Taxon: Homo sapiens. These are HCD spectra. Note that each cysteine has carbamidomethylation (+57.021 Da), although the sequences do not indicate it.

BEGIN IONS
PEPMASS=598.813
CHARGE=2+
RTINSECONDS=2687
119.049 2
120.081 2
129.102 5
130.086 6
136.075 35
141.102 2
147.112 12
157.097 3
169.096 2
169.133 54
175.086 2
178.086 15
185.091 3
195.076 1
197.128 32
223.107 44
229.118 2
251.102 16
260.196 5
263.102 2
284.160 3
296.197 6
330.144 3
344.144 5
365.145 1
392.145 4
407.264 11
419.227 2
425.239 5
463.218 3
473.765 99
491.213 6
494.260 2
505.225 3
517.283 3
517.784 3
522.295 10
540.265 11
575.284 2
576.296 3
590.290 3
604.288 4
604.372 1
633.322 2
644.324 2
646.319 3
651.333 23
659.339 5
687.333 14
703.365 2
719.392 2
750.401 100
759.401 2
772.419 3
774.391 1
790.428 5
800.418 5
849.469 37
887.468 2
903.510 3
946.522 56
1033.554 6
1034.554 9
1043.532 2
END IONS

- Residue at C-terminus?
  K = lysine.

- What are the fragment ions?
  147.112 [y1], 260.196 [y2], 407.264 [y3], 522.295 [y4], 651.333 [y5], 750.401 [y6], 849.469 [y7], 425.239 [y7(2+)], 946.522 [y8], 473.765 [y8(2+)], 1033.554 [y9], 517.283 [y9(2+)], 251.102 [b2], 129.102 [y1-H2O], 130.086 [y1-NH3], 633.322 [y5-H2O], 330.144 [b3-H2O], 223.107 [a2], 157.097 [internal-SP-CO], 169.133 [internal-PV-CO], 185.091 [internal-SP], 197.128 [internal-PV], 229.118 [internal-VE], 263.102 [internal-DF], 284.160 [internal-SPV], 296.197 [internal-PVV], 344.144 [internal-VED], 392.145 [internal-EDF], 491.213 [internal-VEDF], 505.225 [internal-EDFI], 540.265 [internal-PVVED], 687.333 [internal-PVVEDF], 120.081 [immonium F], 136.075 [immonium Y], 517.784 [y9(2+) 13C]

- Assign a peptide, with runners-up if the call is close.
  YSPVVEDFIK
Certainty: 99%
Probably mixed in: APISNYIMLADTDKIK/3 at m/z 598.32, with 169.096 [b2], 646.319 [b6], 719.392 [y6], 759.401 [b7], 790.428 [y7], 903.510 [y8], 1034.554 [y9]